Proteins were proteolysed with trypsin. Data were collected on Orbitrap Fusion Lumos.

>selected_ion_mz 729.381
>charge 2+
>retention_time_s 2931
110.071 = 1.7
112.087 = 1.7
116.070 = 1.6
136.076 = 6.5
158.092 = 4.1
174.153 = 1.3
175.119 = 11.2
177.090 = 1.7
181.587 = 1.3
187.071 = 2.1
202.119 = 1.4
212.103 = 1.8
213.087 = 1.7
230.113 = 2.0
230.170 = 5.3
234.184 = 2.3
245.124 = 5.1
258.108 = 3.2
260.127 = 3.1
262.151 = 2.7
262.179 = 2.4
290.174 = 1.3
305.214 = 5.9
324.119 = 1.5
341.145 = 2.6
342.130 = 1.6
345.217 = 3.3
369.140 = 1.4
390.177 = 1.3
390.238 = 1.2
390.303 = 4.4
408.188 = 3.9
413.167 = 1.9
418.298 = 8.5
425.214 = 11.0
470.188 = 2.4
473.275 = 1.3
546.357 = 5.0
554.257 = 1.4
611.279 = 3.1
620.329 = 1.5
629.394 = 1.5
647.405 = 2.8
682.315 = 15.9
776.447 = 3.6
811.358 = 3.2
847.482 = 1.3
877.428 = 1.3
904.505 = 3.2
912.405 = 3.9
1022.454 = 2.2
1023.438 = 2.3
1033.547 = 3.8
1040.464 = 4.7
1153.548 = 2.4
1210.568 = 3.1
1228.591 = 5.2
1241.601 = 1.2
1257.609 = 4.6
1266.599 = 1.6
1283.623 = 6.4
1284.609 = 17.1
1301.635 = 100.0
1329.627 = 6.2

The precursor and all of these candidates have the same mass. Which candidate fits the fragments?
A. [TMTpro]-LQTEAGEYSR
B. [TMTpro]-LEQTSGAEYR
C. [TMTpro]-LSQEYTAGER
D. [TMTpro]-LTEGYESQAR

A ([TMTpro]-LQTEAGEYSR). Match counts for b and y ions: 16 for A, 6 for B, 4 for C and 4 for D.

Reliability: 99%
Fragment ions: 682.315 is y6, 175.119 is y1, 425.214 is y3, 418.298 is b1, 136.076 is imm. Y, 305.214 is intact tag, 245.124 is y2-NH3, 546.357 is b2, 1040.464 is y9, 390.303 is a1, 158.092 is y1-NH3, 408.188 is y3-NH3, 912.405 is y8, 1033.547 is b7, 776.447 is b4, 904.505 is b6, 258.108 is EAG internal, 811.358 is y7, 611.279 is y5, 647.405 is b3, 262.151 is y2, 1023.438 is y9-NH3, 1022.454 is y9-H2O, 112.087 is imm. R-NH3, 629.394 is b3-H2O, 554.257 is y4, 847.482 is b5